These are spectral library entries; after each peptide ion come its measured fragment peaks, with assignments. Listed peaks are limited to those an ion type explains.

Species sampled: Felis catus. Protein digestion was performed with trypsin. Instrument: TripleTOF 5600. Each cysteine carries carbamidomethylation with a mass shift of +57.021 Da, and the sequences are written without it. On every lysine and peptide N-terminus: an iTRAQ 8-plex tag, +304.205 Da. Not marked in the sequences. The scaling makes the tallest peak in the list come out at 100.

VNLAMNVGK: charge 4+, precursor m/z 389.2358
(518.32 | 100) b2
(305.21 | 85) whole tag
(404.28 | 57) b1
(508.33 | 39) y2
(451.31 | 36) y1
(631.41 | 20) b3
(702.44 | 20) b4
(104.05 | 14) immonium M
(603.41 | 7) a3
(685.42 | 6) b4-NH3
(376.29 | 6) a1
Conf.: very strong, 99%

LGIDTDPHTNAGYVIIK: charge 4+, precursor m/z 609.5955
(919.50 | 100) b6
(451.32 | 74) y1
(564.40 | 52) y2
(136.08 | 26) immonium Y
(418.29 | 23) b1
(235.12 | 19) internal PH
(1496.77 | 15) b12
(703.42 | 14) b4
(110.07 | 14) immonium H
(1659.84 | 12) b13
(305.21 | 10) whole tag
(475.31 | 10) b2
(521.24 | 8) internal PHTNA
(677.49 | 7) y3
(207.13 | 6) internal PH-CO
(588.40 | 5) b3
(1758.92 | 5) b14
Conf.: very strong, 99%

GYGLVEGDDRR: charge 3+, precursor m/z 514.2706
(582.32 | 100) b3
(362.23 | 81) b1
(175.12 | 79) y1
(136.08 | 65) immonium Y
(695.41 | 42) b4
(730.32 | 31) y6-NH3
(331.22 | 27) y2
(446.25 | 22) y3
(429.22 | 21) y3-NH3
(314.19 | 20) y2-NH3
(618.29 | 17) y5
(158.09 | 16) y1-NH3
(497.31 | 16) a2
(923.51 | 14) b6
Conf.: very strong, 99%

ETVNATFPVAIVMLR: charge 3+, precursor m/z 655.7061
(898.55 | 100) y8
(702.43 | 57) y6
(434.25 | 51) b1
(268.16 | 33) internal PVA
(535.30 | 31) b2
(169.13 | 29) internal PV-CO
(517.29 | 28) b2-H2O
(175.12 | 25) y1
(634.36 | 25) b3
(197.13 | 21) internal PV
(518.31 | 18) y4
(902.48 | 17) b6-H2O
(288.20 | 14) y2
(381.25 | 14) internal PVAI
(801.51 | 13) y7
(819.45 | 11) b5
(631.40 | 11) y5
(748.43 | 10) b4
(271.18 | 9) y2-NH3
(616.36 | 9) b3-H2O
(284.20 | 9) internal VAI
(158.09 | 9) y1-NH3
(920.48 | 8) b6
(606.37 | 8) a3
(419.24 | 7) y3
(1045.64 | 7) y9
(231.12 | 6) internal VM
(201.12 | 5) internal TV
Conf.: very strong, 99%